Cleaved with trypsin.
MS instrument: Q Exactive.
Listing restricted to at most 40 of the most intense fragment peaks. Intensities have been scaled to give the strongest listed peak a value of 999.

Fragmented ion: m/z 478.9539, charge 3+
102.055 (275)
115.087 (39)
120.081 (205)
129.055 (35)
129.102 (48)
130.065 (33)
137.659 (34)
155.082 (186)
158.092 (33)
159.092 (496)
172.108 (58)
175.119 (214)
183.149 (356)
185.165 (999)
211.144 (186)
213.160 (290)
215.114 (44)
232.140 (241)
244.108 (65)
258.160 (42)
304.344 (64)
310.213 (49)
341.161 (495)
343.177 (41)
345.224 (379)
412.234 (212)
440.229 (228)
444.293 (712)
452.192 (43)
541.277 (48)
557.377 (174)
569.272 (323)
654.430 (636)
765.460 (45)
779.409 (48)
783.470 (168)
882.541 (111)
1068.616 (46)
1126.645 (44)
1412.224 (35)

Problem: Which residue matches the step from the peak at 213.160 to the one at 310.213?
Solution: Gap 97.053: proline (P), residue mass 97.053.

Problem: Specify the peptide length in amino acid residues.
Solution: Residue count: 13.

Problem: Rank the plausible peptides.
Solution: LVPGWVEPIVIGR
ID confidence: 99%

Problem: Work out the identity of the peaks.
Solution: E immonium 102.055 | internal-PG 155.082 | y1-NH3 158.092 | W immonium 159.092 | y1 175.119 | internal-PI-CO 183.149 | a2 185.165 | internal-PI 211.144 | b2 213.160 | y2-NH3 215.114 | y2 232.140 | internal-GW 244.108 | b3 310.213 | internal-PGW 341.161 | internal-GWV 343.177 | y3 345.224 | internal-VPGW 440.229 | y4 444.293 | y5 557.377 | internal-PGWVE 569.272 | y6 654.430 | y7-H2O 765.460 | y7 783.470 | y8 882.541 | y9 1068.616

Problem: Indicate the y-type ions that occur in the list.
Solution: y1, y2, y3, y4, y5, y6, y7, y8 and y9.

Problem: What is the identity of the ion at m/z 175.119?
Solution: For m/z 175.119, the assignment is y1: the last residue (R), charge 1+.

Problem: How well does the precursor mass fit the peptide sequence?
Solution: The calculated value is m/z 478.9538, and the resulting error is +0.3 ppm.